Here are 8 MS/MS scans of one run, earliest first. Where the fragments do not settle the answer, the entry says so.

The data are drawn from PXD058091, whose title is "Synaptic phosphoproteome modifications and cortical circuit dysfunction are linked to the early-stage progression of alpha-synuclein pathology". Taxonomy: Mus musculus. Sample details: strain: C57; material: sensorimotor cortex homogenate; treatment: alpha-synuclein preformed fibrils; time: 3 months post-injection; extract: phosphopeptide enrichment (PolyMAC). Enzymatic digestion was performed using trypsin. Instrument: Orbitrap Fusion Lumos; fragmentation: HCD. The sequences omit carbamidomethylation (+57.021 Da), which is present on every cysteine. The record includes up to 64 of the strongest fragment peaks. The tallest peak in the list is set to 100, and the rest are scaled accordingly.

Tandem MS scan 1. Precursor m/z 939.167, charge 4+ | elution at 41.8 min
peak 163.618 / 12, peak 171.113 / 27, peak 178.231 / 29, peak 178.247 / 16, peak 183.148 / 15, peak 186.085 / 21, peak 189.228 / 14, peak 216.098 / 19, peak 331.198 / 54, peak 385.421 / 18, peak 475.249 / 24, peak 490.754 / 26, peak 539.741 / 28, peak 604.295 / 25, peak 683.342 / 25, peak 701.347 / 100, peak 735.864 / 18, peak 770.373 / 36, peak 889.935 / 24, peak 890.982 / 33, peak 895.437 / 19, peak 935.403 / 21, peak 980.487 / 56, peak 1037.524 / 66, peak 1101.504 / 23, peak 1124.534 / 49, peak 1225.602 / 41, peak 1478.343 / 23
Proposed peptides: {"GLGQM[Oxidation]TTNADTDGDSYKDKTESVTSGPLS[Phospho]PEGSPSK": "90%"}
Monoisotopic mass: 3752.6248 Da
Share of listed intensity explained: 57%
Matched peaks: 171.113 b2; 186.085 GQ internal; 216.098 TN internal; 331.198 y3; 475.249 y5; 490.754 y10-H3PO4^2+; 539.741 y10^2+; 604.295 y6; 683.342 y7-H2O; 701.347 y7; 770.373 y8-H3PO4; 1037.524 y11-H3PO4; 1225.602 y13-H3PO4

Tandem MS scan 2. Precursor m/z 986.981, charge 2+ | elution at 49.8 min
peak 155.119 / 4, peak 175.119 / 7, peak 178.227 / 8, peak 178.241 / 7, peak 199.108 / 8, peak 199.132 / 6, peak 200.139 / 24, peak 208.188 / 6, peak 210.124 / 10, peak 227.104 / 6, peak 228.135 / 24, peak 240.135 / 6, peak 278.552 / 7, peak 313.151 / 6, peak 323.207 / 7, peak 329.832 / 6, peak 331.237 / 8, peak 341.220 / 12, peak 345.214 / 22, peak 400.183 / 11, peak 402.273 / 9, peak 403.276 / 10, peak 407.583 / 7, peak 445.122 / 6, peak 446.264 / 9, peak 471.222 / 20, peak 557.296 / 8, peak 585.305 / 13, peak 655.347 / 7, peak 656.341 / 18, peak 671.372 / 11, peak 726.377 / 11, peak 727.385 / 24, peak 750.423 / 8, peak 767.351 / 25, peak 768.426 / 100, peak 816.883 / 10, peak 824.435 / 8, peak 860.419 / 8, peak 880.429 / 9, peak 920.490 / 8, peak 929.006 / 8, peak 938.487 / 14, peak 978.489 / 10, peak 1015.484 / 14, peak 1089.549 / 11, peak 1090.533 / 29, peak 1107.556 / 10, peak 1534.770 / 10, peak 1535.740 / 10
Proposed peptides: {"QVLPSGASHFT[Phospho]PPQTPTK": "75%", "QVLPSGAS[Phospho]HFTPPQTPTK": "5%", "QVLPS[Phospho]GASHFTPPQTPTK": "5%"}
Too few site-determining ions to place the modification firmly.
Matched peaks for the leading candidate: 199.108 TP internal; 200.139 a2; 210.124 b2-H2O; 228.135 b2; 313.151 PSGA internal; 323.207 b3-H2O; 341.220 b3; 345.214 y3; 400.183 PSGAS internal; 446.264 y4; 557.296 y5-NH3; 671.372 y6; 750.423 y7-H2O; 768.426 y7; 816.883 y15^2+; 824.435 y16-H3PO4^2+; 860.419 b9-NH3; 1107.556 b11-H3PO4; 1534.770 y15-H3PO4

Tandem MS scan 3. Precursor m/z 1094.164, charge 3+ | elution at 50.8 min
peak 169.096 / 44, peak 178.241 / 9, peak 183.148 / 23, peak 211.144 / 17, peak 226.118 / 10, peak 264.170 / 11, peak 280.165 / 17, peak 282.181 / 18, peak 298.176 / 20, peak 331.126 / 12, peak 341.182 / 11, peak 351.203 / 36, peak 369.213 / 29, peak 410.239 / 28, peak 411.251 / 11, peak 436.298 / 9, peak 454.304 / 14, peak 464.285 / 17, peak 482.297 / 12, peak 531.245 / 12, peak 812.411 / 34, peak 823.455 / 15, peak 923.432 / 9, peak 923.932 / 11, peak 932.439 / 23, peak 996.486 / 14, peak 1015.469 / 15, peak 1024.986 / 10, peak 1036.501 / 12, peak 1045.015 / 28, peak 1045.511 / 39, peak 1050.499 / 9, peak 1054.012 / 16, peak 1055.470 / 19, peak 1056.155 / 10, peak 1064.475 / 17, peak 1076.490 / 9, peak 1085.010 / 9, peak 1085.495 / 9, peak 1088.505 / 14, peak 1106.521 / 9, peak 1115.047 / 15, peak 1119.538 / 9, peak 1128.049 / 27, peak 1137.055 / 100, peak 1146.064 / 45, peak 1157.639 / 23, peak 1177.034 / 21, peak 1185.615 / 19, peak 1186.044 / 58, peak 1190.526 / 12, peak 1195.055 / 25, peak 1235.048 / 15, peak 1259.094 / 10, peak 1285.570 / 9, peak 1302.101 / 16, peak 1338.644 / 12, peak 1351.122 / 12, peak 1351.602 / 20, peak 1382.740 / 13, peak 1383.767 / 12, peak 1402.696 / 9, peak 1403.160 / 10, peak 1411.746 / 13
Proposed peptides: {"APISLSQDPS[Phospho]PPLNGSTTSCGPDRRTPS[Phospho]PK": "45%", "APISLSQDPSPPLNGSTTSCGPDRRT[Phospho]PS[Phospho]PK": "10%", "APISLSQDPS[Phospho]PPLNGSTTSCGPDRRT[Phospho]PSPK": "10%"}
Too few site-determining ions to place the modification firmly.
Matched peaks for the leading candidate: 169.096 b2; 264.170 b3-H2O; 280.165 PIS-H2O internal; 282.181 b3; 298.176 PIS internal; 331.126 SQD internal; 351.203 b4-H2O; 369.213 b4; 410.239 y4-H3PO4; 454.304 a5; 464.285 b5-H2O; 482.297 b5; 812.411 b8; 1036.501 y8; 1054.012 y20-H3PO4^2+; 1088.505 parent-NH3^3+; 1186.044 y22-H3PO4^2+; 1235.048 y22^2+; 1351.122 y25-H3PO4^2+

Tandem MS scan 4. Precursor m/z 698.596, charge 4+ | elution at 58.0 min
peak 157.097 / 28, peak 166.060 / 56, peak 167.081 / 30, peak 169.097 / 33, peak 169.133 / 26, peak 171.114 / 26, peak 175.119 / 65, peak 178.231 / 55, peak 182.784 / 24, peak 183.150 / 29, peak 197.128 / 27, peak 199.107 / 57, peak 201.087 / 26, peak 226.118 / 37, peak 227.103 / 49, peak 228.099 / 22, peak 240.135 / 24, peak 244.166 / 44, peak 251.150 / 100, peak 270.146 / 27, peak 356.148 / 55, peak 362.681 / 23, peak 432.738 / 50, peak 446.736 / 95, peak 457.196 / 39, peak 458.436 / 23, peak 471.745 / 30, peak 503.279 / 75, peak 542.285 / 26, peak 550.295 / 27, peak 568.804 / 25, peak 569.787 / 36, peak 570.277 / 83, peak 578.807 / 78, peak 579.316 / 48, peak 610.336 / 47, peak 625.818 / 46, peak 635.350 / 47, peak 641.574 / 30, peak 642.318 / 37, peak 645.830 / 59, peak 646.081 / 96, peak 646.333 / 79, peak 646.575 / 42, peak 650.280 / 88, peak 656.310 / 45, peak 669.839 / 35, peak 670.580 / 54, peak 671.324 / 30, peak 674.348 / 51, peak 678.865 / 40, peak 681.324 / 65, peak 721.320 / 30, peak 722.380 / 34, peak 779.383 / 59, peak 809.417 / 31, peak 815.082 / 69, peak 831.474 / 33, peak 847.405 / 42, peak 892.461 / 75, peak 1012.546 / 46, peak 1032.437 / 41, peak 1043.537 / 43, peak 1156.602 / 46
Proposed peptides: {"IHDLREQLMNSSLGSGTASLRS[Phospho]NPK": "35%", "IHDLREQLMNSSLGSGTAS[Phospho]LRSNPK": "25%", "IHDLREQLMNSSLGS[Phospho]GTASLRSNPK": "20%", "IHDLREQLMNSSLGSGT[Phospho]ASLRSNPK": "20%"}
Too few site-determining ions to place the modification firmly.
Matched peaks for the leading candidate: 240.135 b4^2+; 244.166 y2; 251.150 b2; 446.736 b7^2+; 503.279 b8^2+; 550.295 y11-H3PO4^2+; 568.804 b9^2+; 578.807 y12-H3PO4^2+; 625.818 b10^2+; 678.865 y14-H3PO4^2+; 722.380 y15-H3PO4^2+; 892.461 b7; 1012.546 y10-H3PO4; 1156.602 y12-H3PO4

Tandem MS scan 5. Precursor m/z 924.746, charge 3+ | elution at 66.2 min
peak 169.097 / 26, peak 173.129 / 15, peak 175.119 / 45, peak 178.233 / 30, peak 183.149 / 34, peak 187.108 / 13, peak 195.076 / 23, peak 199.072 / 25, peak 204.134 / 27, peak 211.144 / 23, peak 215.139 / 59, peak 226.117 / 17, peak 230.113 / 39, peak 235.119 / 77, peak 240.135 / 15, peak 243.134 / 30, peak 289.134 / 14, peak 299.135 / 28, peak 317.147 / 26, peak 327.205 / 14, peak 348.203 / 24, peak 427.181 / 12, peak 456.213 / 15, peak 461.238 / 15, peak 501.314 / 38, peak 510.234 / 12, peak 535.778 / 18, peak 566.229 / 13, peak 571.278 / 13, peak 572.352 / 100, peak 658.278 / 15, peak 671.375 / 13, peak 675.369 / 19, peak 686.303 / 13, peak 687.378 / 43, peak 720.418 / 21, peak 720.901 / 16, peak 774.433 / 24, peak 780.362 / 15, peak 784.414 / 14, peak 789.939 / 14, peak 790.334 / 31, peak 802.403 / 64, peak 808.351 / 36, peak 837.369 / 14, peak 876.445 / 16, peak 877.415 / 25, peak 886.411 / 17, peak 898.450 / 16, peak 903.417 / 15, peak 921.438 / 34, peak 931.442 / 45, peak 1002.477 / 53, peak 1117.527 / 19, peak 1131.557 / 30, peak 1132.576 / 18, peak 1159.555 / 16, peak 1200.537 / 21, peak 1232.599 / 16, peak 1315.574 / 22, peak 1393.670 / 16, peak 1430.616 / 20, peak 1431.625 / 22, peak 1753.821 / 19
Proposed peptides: {"IEDSEPHIPLIDDT[Phospho]DAEDDAPTKR": "99%"}
Monoisotopic mass: 2771.2175 Da
Share of listed intensity explained: 60%
Matched peaks: 169.097 AP internal; 175.119 y1; 183.149 IP-CO internal; 211.144 IP internal; 215.139 a2; 235.119 PH internal; 243.134 b2; 327.205 PTK internal; 348.203 PHI internal; 427.181 b4-H2O; 501.314 y4; 572.352 y5; 687.378 y6; 790.334 b7-H2O; 802.403 y7; 808.351 b7; 877.415 y16-H3PO4^2+; 903.417 b8-H2O; 921.438 b8; 931.442 y8; 1002.477 y9; 1117.527 y10; 1131.557 b10; 1200.537 y11-H3PO4; 1315.574 y12-H3PO4; 1430.616 y13-H3PO4; 1431.625 y13-H3PO4 13C; 1753.821 y16-H3PO4

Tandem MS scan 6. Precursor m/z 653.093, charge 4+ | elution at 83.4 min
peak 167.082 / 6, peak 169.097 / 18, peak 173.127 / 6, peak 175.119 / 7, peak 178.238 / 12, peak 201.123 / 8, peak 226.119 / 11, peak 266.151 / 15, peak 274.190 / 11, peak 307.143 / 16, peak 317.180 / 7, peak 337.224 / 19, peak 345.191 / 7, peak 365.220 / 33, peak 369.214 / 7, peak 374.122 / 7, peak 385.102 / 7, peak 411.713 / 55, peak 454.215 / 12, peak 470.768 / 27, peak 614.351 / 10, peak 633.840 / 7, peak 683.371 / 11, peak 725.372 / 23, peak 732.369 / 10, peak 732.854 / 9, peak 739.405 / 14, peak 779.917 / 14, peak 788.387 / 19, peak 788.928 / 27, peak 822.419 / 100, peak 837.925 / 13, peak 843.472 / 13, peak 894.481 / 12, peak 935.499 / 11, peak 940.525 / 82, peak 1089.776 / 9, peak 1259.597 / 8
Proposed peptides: {"STKPSLS[Phospho]PGKPQSSLVIPASLFCK": "70%", "STKPSLSPGKPQS[Phospho]SLVIPASLFCK": "10%"}
Too few site-determining ions to place the modification firmly.
Matched peaks for the leading candidate: 169.097 PA internal; 173.127 SL-CO internal; 201.123 SL internal; 226.119 PQ internal; 307.143 y2; 317.180 b3; 369.214 IPAS internal; 411.713 y7^2+; 454.215 y3; 614.351 b6; 683.371 b7-H3PO4; 725.372 y6; 739.405 b15-H3PO4^2+; 788.387 b15^2+; 788.928 b16-H3PO4^2+; 822.419 y7; 837.925 b16^2+; 894.481 b17^2+; 935.499 y8

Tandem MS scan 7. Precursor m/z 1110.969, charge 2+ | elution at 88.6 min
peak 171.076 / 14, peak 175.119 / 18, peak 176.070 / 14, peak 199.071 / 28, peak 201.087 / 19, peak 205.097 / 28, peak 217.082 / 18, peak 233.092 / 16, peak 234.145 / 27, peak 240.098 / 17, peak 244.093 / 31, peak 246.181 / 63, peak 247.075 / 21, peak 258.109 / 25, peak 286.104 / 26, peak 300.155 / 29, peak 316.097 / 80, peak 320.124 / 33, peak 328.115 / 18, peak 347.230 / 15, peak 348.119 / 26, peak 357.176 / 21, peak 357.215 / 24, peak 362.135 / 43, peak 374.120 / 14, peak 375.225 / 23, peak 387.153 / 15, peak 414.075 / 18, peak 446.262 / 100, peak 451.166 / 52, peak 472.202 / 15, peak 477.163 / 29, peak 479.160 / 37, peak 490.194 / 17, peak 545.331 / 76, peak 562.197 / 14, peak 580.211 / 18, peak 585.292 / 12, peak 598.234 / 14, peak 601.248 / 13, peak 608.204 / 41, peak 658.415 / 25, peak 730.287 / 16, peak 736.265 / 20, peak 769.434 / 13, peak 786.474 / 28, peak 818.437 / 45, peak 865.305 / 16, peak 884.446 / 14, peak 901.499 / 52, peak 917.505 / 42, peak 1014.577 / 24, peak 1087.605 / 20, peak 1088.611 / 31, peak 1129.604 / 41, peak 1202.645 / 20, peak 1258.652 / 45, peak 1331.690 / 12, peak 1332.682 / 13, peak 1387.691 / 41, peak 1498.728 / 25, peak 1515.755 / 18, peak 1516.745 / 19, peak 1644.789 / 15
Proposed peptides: {"MDS[Phospho]YEQEEDIDQIVAEVK": "99%"}
Monoisotopic mass: 2219.9181 Da
Share of listed intensity explained: 59%
Matched peaks: 201.087 AE internal; 240.098 EQ-H2O internal; 244.093 DQ internal; 246.181 y2; 247.075 b2; 258.109 EQ internal; 300.155 VAE internal; 316.097 b3-H3PO4; 357.176 IDQ internal; 357.215 y3-H2O; 374.120 EED internal; 375.225 y3; 387.153 EQE internal; 414.075 b3; 446.262 y4; 472.202 DIDQ internal; 479.160 b4-H3PO4; 545.331 y5; 608.204 b5-H3PO4; 658.415 y6; 736.265 b6-H3PO4; 786.474 y7; 865.305 b7-H3PO4; 901.499 y8; 1014.577 y9; 1129.604 y10; 1258.652 y11; 1387.691 y12; 1498.728 y13-NH3; 1515.755 y13; 1516.745 y13 13C; 1644.789 y14

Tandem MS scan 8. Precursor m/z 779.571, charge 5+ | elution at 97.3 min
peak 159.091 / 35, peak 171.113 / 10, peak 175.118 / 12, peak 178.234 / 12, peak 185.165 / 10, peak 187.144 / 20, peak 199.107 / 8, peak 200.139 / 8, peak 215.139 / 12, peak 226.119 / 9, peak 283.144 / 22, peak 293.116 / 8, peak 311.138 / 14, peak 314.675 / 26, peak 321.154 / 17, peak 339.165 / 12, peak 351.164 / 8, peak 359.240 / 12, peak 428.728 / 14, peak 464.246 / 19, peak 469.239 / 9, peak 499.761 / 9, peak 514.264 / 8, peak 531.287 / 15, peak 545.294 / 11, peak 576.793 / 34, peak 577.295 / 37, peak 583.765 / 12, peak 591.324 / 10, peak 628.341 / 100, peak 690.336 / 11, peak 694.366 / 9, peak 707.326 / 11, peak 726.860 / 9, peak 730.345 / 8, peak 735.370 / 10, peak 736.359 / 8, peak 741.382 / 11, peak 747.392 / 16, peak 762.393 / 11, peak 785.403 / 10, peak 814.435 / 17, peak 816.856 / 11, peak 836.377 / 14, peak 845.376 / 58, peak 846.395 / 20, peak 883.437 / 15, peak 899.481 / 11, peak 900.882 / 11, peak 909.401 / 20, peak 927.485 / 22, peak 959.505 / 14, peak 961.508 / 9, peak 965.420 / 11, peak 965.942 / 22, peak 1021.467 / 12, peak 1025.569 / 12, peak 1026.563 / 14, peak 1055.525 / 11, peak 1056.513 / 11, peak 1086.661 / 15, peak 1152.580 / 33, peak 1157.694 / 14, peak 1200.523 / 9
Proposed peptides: {"TLYEEAEEASDISQQVANLAIS[Phospho]PTTPGPSWPGDALR": "30%", "TLYEEAEEAS[Phospho]DISQQVANLAISPTTPGPSWPGDALR": "25%", "TLYEEAEEASDIS[Phospho]QQVANLAISPTTPGPSWPGDALR": "20%", "TLYEEAEEASDISQQVANLAISPTT[Phospho]PGPSWPGDALR": "10%"}
Too few site-determining ions to place the modification firmly.
Matched peaks for the leading candidate: 159.091 imm W; 175.118 y1; 187.144 a2; 215.139 b2; 314.675 y6^2+; 339.165 PGPS internal; 359.240 y3; 499.761 y9^2+; 514.264 y5-NH3; 531.287 y5; 576.793 y11^2+; 577.295 y11^2+ 13C; 628.341 y6; 707.326 b6; 836.377 b7; 883.437 y8-H2O; 965.420 b8; 1055.525 y10; 1152.580 y11